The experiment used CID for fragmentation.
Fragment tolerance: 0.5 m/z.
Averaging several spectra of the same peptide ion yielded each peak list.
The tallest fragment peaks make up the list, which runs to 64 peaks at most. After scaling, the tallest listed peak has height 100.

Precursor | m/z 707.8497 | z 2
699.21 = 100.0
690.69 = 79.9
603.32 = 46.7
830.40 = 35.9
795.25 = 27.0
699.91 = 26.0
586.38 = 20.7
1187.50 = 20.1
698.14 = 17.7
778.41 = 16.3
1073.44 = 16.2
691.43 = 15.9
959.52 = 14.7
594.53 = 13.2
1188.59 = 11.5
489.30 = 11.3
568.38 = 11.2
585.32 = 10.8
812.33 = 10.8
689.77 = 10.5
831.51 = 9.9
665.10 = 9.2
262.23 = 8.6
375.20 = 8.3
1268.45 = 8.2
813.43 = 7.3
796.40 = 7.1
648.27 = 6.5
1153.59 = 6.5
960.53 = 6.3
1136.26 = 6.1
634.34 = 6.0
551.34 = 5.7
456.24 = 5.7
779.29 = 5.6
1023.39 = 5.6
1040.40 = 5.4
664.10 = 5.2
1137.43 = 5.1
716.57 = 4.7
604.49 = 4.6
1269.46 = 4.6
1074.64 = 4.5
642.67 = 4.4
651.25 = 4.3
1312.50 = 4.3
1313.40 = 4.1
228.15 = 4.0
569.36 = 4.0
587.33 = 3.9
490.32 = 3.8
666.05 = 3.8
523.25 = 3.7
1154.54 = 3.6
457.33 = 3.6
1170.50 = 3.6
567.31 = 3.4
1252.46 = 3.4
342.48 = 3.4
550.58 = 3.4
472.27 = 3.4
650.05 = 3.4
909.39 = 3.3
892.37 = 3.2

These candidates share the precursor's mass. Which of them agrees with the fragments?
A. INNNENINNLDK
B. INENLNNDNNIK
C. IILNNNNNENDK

Answer: A (INNNENINNLDK). Count of matched b and y ions: 20 for A, 10 for B and 8 for C.

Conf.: high, 99%
Marked peaks: b2 = 228.15; y2 = 262.23; y3 = 375.20; b4 = 456.24; y4-17 = 472.27; y4 = 489.30; y4 iso1 = 490.32; b5-18 = 567.31; b5-17 = 568.38; b5-17 iso1 = 569.36; b5 = 585.32; y5-17 = 586.38; y5-17 iso1 = 587.33; y10^2+ = 594.53; y5 = 603.32; y5 iso1 = 604.49; y11^2+ = 651.25; b7-17 = 795.25; b7-17 iso1 = 796.40; b7 = 812.33; y7 = 830.40; y7 iso1 = 831.51; b8-17 = 909.39; y8 = 959.52; y8 iso1 = 960.53; b9-17 = 1023.39; b9 = 1040.40; y9 = 1073.44; b10 = 1153.59; b10 iso1 = 1154.54; y10-17 = 1170.50; y10 = 1187.50; y10 iso1 = 1188.59; b11 = 1268.45; b11 iso1 = 1269.46